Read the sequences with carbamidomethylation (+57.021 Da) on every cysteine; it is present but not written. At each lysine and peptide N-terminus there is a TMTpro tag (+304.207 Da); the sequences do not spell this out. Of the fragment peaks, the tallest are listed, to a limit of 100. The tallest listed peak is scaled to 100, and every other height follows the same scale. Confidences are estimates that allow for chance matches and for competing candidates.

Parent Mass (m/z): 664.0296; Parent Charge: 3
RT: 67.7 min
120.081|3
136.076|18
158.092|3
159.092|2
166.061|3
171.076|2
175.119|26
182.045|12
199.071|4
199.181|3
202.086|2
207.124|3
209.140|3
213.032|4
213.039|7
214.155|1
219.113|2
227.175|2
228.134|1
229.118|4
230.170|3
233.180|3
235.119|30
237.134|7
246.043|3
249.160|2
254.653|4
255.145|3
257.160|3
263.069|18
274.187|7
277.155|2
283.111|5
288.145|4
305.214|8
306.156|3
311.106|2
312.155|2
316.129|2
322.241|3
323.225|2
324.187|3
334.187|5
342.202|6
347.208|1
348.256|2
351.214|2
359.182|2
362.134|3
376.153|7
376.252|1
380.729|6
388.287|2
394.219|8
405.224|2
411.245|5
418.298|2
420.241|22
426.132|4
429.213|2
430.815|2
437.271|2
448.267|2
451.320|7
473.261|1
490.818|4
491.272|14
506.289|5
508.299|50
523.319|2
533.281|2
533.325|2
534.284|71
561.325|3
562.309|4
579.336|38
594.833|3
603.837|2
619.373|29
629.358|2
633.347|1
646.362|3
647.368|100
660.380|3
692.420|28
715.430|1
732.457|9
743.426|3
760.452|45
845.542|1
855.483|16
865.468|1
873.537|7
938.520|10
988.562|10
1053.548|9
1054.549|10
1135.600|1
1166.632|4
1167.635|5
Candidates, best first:
#1 DNLLLDM(ox)YLAPHVR 99%
Elemental formula: C83[13C]7H145N21[15N]2O25S
Error: -0.4 ppm
Intensity explained: 83%
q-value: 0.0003
Protein: COP9 signalosome complex subunit 1 (Gps1, P97834)
Taxon: Rattus norvegicus
Order not shown by the fragments: none
Fragment ions:
647.368: b(3)
534.284: b(2)
508.299: y(4)
760.452: b(4)
579.336: y(5)
235.119: internal PH
619.373: a(3)
692.420: y(6)
175.119: y(1)
420.241: b(1)
263.069: internal DM(ox)
136.076: immonium Y
855.483: y(7)
491.272: y(4)-NH3
938.520: y(8)-CH4SO
988.562: b(6)
1054.549: y(9)-CH4SO isotope
1053.548: y(9)-CH4SO
732.457: a(4)
394.219: y(3)-NH3
305.214: cleaved tag
376.153: internal LDM(ox)
873.537: b(5)
274.187: y(2)
237.134: internal HV
342.202: internal LLD
334.187: internal PHV
411.245: y(3)
283.111: internal M(ox)Y-CO
506.289: a(2)
1167.635: y(10)-CH4SO isotope
562.309: y(5)-NH3
426.132: internal DM(ox)Y
229.118: internal LD
254.653: y(4) 2+
1166.632: y(10)-CH4SO
199.181: internal LL-CO
207.124: internal PH-CO
743.426: b(4)-NH3
209.140: internal HV-CO
158.092: y(1)-NH3
257.160: y(2)-NH3
306.156: internal APH
405.224: internal APHV
311.106: internal M(ox)Y
249.160: internal YL-CO
277.155: internal YL
227.175: internal LL
629.358: b(3)-H2O
845.542: a(5)
228.134: internal NL
1135.600: b(7)

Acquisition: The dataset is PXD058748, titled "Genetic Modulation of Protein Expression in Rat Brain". Sample: Rattus norvegicus. Protease: trypsin. Spectra were recorded on Orbitrap Fusion using HCD fragmentation.